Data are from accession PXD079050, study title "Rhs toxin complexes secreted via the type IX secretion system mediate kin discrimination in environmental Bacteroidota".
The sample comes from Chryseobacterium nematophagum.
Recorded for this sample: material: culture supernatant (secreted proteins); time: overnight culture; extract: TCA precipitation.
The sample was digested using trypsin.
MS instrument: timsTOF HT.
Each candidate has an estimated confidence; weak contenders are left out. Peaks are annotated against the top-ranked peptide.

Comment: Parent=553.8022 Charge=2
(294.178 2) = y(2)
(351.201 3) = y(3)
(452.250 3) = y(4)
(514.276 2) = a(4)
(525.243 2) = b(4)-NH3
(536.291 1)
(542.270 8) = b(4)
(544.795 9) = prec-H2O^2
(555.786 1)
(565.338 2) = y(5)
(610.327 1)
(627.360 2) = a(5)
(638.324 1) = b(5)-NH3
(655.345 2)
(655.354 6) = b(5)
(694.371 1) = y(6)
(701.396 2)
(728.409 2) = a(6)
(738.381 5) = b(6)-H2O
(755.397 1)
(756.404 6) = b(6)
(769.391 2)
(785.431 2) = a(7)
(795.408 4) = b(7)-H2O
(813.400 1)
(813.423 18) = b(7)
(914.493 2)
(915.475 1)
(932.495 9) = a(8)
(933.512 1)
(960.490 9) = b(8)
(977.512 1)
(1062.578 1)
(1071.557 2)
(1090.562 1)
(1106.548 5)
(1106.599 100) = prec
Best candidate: QRQEITGFK
How sure: 0.99
Modifications: none | Calculated mass: 1105.5880 Da | Bonds covered: 6 of 8